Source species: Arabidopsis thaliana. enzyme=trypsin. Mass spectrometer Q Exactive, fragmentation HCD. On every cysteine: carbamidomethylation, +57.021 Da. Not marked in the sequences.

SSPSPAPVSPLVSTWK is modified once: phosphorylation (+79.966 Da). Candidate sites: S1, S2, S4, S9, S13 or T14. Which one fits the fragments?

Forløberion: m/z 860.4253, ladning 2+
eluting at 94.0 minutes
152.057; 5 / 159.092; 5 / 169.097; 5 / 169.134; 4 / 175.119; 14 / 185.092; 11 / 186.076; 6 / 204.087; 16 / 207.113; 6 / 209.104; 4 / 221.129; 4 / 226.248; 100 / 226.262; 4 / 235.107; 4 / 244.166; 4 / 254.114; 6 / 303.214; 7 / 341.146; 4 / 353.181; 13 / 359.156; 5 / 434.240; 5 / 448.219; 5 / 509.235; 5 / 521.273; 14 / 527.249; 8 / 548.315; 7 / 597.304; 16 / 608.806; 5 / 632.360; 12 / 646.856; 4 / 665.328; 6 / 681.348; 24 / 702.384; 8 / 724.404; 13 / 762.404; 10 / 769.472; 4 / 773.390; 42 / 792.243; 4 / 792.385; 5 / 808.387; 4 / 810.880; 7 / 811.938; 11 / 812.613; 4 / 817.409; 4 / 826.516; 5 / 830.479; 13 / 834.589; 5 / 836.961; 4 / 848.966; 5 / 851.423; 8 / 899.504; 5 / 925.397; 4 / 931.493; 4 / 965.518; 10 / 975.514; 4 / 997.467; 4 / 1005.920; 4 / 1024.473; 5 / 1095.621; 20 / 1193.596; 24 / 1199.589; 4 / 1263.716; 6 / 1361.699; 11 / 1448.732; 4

The peptide is SSPSPAPVS[+79.9663]PLVSTWK, with the modification on S9. ion(s): y4 at 521.273 and y7 at 830.479 | fits: S9 | does not fit: S13. Checked against y10++ at 597.304, y12++ at 681.348 and y10 at 1193.596: S9 fits, no fit for S4. Supporting ion data: y3 at 434.240, y4 at 521.273 and y7 at 830.479. Fit: S9, not T14.

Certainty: 0.99
Peaks accounted for: immonium W = 159.092, int. PA = 169.097, int. SP = 185.092, b3-H2O = 254.114, b4-H2O = 341.146, int. PSPA = 353.181, b4 = 359.156, y3 = 434.240, b6-H2O = 509.235, y4 = 521.273, b6 = 527.249, y10-H3PO4++ = 548.315, y10++ = 597.304, y12-H3PO4++ = 632.360, y12++ = 681.348, y14-H3PO4++ = 724.404, y14++ = 773.390, b9-H3PO4 = 792.385, y15-NH3++ = 808.387, y7 = 830.479, precursor-H2O++ = 851.423, y8-H3PO4 = 899.504, y8 = 997.467, y10-H3PO4 = 1095.621, y10 = 1193.596, y12-H3PO4 = 1263.716, y12 = 1361.699, y13 = 1448.732